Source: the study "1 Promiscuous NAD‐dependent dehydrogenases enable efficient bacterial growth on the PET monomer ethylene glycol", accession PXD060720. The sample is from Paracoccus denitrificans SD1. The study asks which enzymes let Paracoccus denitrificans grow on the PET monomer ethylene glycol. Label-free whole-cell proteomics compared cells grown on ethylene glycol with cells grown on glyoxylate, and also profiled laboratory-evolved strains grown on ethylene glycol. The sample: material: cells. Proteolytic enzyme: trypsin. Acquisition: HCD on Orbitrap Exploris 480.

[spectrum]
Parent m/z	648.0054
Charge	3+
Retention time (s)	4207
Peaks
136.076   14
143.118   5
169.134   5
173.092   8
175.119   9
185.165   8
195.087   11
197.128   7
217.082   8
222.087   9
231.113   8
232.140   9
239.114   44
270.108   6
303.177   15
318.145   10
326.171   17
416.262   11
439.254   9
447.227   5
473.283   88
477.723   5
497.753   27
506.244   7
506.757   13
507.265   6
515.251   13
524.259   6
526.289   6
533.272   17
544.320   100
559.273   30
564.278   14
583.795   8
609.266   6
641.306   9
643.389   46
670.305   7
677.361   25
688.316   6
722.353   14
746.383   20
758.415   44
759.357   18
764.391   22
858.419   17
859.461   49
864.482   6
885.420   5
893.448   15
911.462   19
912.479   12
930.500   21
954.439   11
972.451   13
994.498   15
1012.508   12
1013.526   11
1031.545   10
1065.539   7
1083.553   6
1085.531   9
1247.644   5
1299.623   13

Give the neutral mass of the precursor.
First m/z − 1.00728, then × 3: 1940.994 Da.

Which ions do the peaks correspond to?
175.119 (y1), 232.140 (y2), 303.177 (y3), 416.262 (y4), 473.283 (y5), 544.320 (y6), 643.389 (y7), 758.415 (y8), 859.461 (y9), 930.500 (y10), 1031.545 (y11), 239.114 (b2), 564.278 (b5), 677.361 (b6), 764.391 (b7), 911.462 (b8), 1012.508 (b9), 506.757 (b9 2+), 1083.553 (b10), 1299.623 (b12), 1247.644 (y13-H2O), 746.383 (b7-H2O), 893.448 (b8-H2O), 447.227 (b8-H2O 2+), 994.498 (b9-H2O), 497.753 (b9-H2O 2+), 1065.539 (b10-H2O), 533.272 (b10-H2O 2+), 583.795 (b11-H2O 2+), 641.306 (b12-H2O 2+), 169.134 (int PV-CO), 173.092 (int TA), 197.128 (int PV), 217.082 (int TD), 326.171 (int PVE), 439.254 (int PVEI), 526.289 (int PVEIS)

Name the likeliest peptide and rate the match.
* THPVEISFTATDVAGLAGR (confidence 0.99)
Likely co-fragmented peptide: KAYDMIYSIVAEPEEGK (3+, m/z 648.32): 559.273 (y5), 609.266 (b5), 688.316 (y6), 722.353 (b6), 759.357 (y7), 858.419 (y8), 885.420 (b7), 972.451 (b8), 1085.531 (b9)